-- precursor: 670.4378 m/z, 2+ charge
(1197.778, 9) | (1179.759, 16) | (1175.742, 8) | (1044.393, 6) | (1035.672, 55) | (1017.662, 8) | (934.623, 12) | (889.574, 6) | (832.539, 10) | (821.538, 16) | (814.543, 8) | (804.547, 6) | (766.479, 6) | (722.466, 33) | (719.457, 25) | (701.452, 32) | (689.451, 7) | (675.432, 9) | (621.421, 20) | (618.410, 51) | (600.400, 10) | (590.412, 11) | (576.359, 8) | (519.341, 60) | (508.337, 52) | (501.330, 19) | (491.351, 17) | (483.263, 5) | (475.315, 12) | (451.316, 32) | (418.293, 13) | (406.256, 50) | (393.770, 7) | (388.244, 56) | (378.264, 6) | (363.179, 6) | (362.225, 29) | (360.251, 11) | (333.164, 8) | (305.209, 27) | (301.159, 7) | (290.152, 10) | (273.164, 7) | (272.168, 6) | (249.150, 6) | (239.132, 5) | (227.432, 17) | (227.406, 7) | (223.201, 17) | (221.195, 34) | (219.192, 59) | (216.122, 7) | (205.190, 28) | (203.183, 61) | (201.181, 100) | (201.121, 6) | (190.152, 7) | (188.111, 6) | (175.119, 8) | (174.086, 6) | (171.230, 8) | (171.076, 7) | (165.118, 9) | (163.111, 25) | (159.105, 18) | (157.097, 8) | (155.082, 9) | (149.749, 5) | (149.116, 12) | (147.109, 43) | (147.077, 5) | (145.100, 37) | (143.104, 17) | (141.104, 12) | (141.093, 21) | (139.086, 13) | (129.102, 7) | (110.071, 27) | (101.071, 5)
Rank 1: [+304.2054]-TLVTLGK[+304.2054]
ID confidence: 99%
Chemical formula: C47[13C]14H110N14[15N]2O16
Monoisotopic mass: 1338.8696 Da
Error: -6.4 ppm
Cleavages seen: 6 of 6
From protein: Protein-serine/threonine kinase (PDK3, A0A452E6M1)
Residues: 272-278
Taxon: Capra hircus
Measured neutral mass: 1338.861 Da
Marked peaks: b2 (519.341), y2 (508.337), b3 (618.410), b1 (406.256), y4 (722.466), b4-H2O (701.452), y1 (451.316), intact tag (305.209), b4 (719.457), y3 (621.421), b2-H2O (501.330), a2 (491.351), y5 (821.538), y6 (934.623), a3 (590.412), b3-H2O (600.400), b5 (832.539), a1 (378.264), a5 (804.547)

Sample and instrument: Species of origin: Capra hircus. For digestion, trypsin was used. Acquisition instrument: Q Exactive HF.